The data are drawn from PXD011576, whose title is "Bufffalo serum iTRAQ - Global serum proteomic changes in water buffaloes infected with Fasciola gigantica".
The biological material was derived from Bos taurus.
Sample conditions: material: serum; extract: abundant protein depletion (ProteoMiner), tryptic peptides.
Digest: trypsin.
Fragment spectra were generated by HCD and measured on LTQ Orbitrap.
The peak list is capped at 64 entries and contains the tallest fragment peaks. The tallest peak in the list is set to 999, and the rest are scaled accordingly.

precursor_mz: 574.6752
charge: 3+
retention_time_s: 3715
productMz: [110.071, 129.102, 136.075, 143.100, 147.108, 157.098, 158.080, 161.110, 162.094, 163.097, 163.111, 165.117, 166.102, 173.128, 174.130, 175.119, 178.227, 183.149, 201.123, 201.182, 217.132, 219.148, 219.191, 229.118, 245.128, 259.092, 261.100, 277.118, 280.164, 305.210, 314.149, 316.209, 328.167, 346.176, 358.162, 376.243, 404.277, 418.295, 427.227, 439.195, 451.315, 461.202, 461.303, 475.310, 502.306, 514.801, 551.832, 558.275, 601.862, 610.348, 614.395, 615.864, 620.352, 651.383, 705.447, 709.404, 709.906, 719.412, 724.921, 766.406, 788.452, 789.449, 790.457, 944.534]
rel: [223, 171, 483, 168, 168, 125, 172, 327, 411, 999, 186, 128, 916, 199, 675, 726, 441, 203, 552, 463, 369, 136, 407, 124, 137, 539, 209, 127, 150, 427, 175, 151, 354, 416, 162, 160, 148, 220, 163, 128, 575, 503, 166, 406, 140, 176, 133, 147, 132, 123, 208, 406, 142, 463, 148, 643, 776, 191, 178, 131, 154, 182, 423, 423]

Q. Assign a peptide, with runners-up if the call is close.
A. (itraq8)-LGRFPQVQAFVR (confident, 99%)

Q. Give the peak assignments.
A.
y1	175.119
y5	620.352
y6	719.412
y8	944.534
b1	418.295
b2	475.310
b3(2+)	316.209
b6(2+)	502.306
b7(2+)	551.832
b8(2+)	615.864
b9(2+)	651.383
b10(2+)	724.921
b3-17	614.395
cleaved tag	305.210